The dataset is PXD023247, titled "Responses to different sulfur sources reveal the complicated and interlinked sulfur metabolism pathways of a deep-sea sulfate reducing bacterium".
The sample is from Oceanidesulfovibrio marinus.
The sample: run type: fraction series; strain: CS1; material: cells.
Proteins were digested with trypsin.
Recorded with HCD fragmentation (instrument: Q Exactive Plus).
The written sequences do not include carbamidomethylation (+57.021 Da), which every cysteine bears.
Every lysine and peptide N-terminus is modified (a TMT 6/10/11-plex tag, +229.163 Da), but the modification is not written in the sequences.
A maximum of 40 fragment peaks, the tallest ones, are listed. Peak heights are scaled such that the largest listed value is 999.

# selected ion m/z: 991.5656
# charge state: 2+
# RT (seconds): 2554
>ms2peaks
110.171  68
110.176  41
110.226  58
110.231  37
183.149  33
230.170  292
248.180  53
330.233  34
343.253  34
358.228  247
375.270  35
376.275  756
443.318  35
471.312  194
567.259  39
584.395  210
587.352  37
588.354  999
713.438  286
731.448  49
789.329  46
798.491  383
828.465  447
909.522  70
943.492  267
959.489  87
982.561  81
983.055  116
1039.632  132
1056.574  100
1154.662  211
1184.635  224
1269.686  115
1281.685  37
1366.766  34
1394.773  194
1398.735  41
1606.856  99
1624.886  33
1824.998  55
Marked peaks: whole tag (230.170), a1+ (330.233), b1+ (358.228), y1+ (376.275), a2+ (443.318), b2+ (471.312), b3+ (584.395), y3+ (588.354), b4+ (713.438), y5+ (798.491), b5+ (828.465), y6-NH3+ (909.522), b6+ (943.492), precursor-H2O++ (982.561), precursor-NH3++ (983.055), y7+ (1039.632), b7+ (1056.574), y8+ (1154.662), b8+ (1184.635), y9+ (1269.686), b9+ (1281.685), b10+ (1394.773), y10+ (1398.735), b12+ (1606.856), y12+ (1624.886)
Likeliest peptide: QLLEN[Deamidated]DIQPIPDK, 99%
PTMs: deamidation on N5
Formula: C83[13C]8H150N18[15N]2O28
Monoisotopic mass: 1981.1138 Da
Mass error: +1.5 ppm
Matched intensity: 89%
Neutral mass: 1981.117 Da
Order not fixed by the main ion series: P11-D12